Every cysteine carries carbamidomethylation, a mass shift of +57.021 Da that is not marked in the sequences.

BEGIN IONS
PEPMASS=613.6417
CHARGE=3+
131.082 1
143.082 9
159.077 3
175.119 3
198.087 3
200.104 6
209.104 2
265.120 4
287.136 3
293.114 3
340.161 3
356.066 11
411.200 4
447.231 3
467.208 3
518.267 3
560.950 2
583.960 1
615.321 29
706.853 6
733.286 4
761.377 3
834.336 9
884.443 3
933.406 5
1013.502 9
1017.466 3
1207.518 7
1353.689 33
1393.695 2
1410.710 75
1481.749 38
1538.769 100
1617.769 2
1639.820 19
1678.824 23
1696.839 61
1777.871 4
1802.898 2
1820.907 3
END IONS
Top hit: AAGTGAGPSRPETAPAASNR (prob. 99%)
Share of listed intensity explained: 85%
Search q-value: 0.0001
Taxon: Trichoplusia ni
Neutral mass: 1837.903 Da
Interpreted peaks:
y_16 1538.769
y_14 1410.710
y_18 1696.839
y_15 1481.749
y_13 1353.689
y_6 615.321
y_18-H2O 1678.824
y_17 1639.820
b_2 143.082
y_10 1013.502
b_3 200.104
b_6-H2O 411.200
y_5 518.267
y_1 175.119
y_16-NH3++ 761.377
GT internal 159.077
AGTG internal 287.136
y_19++ 884.443
y_4 447.231
b_5-H2O 340.161
y_14-NH3 1393.695
GT-CO internal 131.082

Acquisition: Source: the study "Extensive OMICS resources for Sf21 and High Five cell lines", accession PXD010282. Species listed for the study: Spodoptera frugiperda and Trichoplusia ni. Recorded for this sample: strain: High Five; material: cells; extract: tryptic peptides, high pH reversed-phase prefractionated; method: MaxQuant Andromeda peak list, HCD FTMS. The protein sample was treated with trypsin for digestion. Multiply charged fragments may be listed at their singly charged m/z, since the data were charge-deconvoluted.